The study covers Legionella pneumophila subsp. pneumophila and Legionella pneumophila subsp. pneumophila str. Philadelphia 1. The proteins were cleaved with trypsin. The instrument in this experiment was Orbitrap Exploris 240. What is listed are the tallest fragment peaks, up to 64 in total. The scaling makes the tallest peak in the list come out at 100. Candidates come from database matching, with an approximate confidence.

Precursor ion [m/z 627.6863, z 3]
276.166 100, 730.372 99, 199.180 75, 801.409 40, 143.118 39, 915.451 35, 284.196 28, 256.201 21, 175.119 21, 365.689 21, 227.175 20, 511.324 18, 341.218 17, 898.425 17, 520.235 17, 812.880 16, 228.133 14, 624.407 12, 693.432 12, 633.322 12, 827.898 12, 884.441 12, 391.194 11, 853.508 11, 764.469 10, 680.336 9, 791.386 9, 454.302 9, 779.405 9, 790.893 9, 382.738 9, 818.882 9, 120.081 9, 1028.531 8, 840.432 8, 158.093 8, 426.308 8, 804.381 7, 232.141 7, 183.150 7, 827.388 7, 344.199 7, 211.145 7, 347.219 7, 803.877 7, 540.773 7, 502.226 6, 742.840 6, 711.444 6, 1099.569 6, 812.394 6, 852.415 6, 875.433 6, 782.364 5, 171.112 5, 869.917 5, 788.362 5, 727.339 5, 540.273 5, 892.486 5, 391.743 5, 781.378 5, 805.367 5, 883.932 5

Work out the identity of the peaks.
y1 +R at 175.119, y2 +T at 276.166, y3 +D at 391.194, y4 +E at 520.235, y5 +I at 633.322, y6 +P at 730.372, y6 2+ at 365.689, y7 +A at 801.409, y8 +N at 915.451, y9 +L at 1028.531, y10 +A at 1099.569, b1 +[Carbamidomethyl]-I at 171.112, b2 +L at 284.196, b3 +G at 341.218, b4 +L at 454.302, b5 +G at 511.324, b6 +L at 624.407, b7 +S at 711.444, b9 +AA at 853.508, y1-NH3 at 158.093, y4-H2O at 502.226, y8-NH3 at 898.425, b7-H2O at 693.432, b8-H2O at 764.469, a1 at 143.118, a2 at 256.201, a4 at 426.308, int PI-CO at 183.150, int PI at 211.145, int LN at 228.133

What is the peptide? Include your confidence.
* [Carbamidomethyl]-ILGLGLSAALNAPIEDTR | 85%

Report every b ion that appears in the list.
b1, b2, b3, b4, b5, b6, b7 and b9.

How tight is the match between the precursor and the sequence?
The expected m/z is 627.6862, making the error +0.2 ppm.

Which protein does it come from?
Propionyl CoA carboxylase beta subunit (lpg1827, Q5ZUH1, Legionella pneumophila), residues 512 to 529.

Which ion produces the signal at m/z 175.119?
Assignment for m/z 175.119: y1, i.e. the last residue (R), charge 1+.